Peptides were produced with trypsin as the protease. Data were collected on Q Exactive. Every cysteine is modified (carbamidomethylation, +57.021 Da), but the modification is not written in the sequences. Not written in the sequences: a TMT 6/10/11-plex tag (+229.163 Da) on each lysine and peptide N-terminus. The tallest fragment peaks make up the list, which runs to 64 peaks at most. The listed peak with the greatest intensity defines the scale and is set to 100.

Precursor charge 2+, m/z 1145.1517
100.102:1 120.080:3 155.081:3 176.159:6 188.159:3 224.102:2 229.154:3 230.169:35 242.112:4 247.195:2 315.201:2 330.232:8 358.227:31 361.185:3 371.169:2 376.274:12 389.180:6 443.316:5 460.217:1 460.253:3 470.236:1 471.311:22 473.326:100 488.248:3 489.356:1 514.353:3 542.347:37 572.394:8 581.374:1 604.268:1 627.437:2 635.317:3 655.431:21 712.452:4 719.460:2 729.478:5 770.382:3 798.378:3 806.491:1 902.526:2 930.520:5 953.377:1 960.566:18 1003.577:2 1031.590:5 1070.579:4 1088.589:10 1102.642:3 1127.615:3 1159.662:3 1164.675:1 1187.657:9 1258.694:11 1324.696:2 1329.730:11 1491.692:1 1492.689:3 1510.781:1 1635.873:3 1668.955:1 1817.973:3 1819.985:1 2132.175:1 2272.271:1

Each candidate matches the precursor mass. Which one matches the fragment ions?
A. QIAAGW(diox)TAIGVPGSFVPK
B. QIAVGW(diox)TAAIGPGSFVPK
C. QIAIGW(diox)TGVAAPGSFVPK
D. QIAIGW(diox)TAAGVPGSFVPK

QIAIGW(diox)TGVAAPGSFVPK (C). A count of matched b and y ions gives 10 for A, 11 for B, 17 for C and 14 for D.

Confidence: 90%
Identified fragments: 120.080 Imm-F, 155.081 int PG, 224.102 int PGS-H2O, 230.169 whole tag, 242.112 int PGS, 330.232 a1, 358.227 b1, 376.274 y1, 389.180 int IGW(diox), 443.316 a2, 460.217 int AIGW(diox), 471.311 b2, 473.326 y2, 488.248 int PGSFV, 514.353 a3, 542.347 b3, 572.394 y3, 627.437 a4, 655.431 b4, 712.452 b5, 719.460 y4, 806.491 y5, 902.526 a6, 930.520 b6, 960.566 y7, 1070.579 b8-H2O, 1088.589 b8, 1102.642 y9, 1159.662 a9, 1187.657 b9, 1258.694 b10, 1329.730 b11